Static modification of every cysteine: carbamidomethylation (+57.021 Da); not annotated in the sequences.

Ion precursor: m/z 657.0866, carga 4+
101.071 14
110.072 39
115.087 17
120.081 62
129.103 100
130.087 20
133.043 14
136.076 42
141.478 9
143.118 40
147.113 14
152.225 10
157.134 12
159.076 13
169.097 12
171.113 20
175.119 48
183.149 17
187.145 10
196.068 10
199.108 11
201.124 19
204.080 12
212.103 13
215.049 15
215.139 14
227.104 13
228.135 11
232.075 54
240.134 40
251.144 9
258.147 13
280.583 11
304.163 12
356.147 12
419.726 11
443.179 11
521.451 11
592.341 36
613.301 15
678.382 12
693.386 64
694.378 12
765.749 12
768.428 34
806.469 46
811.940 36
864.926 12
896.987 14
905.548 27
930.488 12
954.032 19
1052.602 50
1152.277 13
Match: ACVCQTLGISPEEKFVITTTSRK
How sure: 99%
Modifications: only the fixed ones
Molecular formula: C112H189N31O37S2
Calculated mass: 2624.3302 Da
Share of listed intensity explained: 56%
Cleavages seen: 11 of 22
Organism: Homo sapiens
Ion assignments:
y1-H2O	129.103
y6	693.386
imm(F)	120.081
b2	232.075
y9	1052.602
y7	806.469
internal-GIS-H2O	240.134
y5	592.341
y14^2	811.940
y13^2	768.428
y8	905.548
y1-NH3	130.087
y16^2	896.987
imm(Q)	101.071
y1	147.113
imm(C(cam))	133.043
internal-GIS	258.147
a2	204.080
y20^3	765.749
internal-PEE	356.147
internal-SPEE	443.179

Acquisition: In terms of species, the sample is from Homo sapiens. Conditions of this sample: material: peripheral blood mononuclear cells; treatment: untreated control; extract: nuclear proteins; method: Q Exactive LC-MS/MS. The proteins had been digested by trypsin. Fragmented by HCD.